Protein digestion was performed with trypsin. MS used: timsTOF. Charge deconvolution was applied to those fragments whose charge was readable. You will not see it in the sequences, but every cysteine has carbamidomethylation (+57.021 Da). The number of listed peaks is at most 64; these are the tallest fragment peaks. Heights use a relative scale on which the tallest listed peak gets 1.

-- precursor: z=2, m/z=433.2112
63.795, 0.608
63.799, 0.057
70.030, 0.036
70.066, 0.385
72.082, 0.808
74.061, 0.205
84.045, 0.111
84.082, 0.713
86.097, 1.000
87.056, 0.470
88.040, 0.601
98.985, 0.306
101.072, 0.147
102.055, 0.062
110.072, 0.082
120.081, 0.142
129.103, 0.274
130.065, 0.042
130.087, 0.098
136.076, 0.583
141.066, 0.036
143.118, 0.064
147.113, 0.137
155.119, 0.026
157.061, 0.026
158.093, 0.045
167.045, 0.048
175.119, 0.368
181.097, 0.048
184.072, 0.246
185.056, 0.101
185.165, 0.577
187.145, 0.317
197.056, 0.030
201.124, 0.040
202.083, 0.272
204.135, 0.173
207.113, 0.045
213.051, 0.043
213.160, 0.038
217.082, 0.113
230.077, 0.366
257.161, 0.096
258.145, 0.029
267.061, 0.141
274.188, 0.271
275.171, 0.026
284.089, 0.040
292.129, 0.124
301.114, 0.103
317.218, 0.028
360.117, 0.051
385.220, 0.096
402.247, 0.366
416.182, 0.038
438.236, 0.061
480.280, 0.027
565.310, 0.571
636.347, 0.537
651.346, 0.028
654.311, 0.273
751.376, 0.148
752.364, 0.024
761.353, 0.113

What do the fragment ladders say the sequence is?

The neutral mass calculated from the precursor m/z 433.2112 and charge 2+ is 864.408 Da.

The y series is read from the C-terminus and starts from water plus a proton (19.018):
y1 175.119: +156.101 = R
y2 274.188: +99.069 = V
y3 402.247: +128.059 = Q
y4 565.310: +163.063 = Y
y5 636.347: +71.037 = A
y6 751.376: +115.029 = D
Gap between the last y ion and the whole peptide (MH+): 114.04 = N

The b ions, taken from the N-terminus, build up from a proton (1.007):
b2 230.077: +229.070 = a gap that fits D + N (order open)
b3 301.114: +71.037 = A

Result: NDAYQVR, 864.409 Da (calculated).

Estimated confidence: very high
Explained peaks: y1 at 175.12; y2 at 274.19; y3 at 402.25; y4 at 565.31; y5 at 636.35; y6 at 751.38; b2 at 230.08; b3 at 301.11; y1-NH3 at 158.09; y2-NH3 at 257.16; y3-NH3 at 385.22; b2-NH3 at 213.05; b3-NH3 at 284.09; a1 at 87.06; a2 at 202.08; immonium V at 72.08; immonium Q-NH3 at 84.05; immonium D at 88.04; immonium Q at 101.07; immonium Y at 136.08